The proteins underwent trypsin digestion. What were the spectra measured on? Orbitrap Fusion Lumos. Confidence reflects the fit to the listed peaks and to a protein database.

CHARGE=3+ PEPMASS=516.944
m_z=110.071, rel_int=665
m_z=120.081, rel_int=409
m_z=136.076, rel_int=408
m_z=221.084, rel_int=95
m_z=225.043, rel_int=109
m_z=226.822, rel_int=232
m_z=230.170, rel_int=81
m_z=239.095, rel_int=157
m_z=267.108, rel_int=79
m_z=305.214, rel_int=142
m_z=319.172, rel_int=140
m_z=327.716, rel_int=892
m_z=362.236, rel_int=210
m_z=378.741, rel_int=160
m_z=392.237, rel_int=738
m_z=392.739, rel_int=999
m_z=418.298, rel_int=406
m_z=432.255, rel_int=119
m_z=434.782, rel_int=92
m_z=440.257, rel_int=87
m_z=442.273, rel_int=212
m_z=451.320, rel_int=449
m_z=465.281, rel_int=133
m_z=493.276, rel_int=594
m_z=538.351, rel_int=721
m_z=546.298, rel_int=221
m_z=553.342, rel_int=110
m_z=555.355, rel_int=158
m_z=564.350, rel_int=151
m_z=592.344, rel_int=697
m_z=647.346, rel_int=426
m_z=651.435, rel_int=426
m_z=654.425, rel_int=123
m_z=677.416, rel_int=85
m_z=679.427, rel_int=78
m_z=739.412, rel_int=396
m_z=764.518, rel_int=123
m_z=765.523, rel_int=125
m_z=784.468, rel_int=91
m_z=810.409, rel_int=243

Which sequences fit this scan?
(+304.21)-GMVFYTNLGSR, probability 0.99

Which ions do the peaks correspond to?
  120.081 immonium F
  136.076 immonium Y
  305.214 cleaved tag
  319.172 y3
  362.236 b1
  432.255 y4
  465.281 a2
  493.276 b2
  546.298 y5
  564.350 a3
  592.344 b3
  647.346 y6
  739.412 b4
  810.409 y7

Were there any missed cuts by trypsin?
None present.

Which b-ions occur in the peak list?
b1, b2, b3 and b4.

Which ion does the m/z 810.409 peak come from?
Identity of m/z 810.409: y7 - the last 7 residues (YTNLGSR), charge 1+.

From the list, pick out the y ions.
y3, y4, y5, y6 and y7.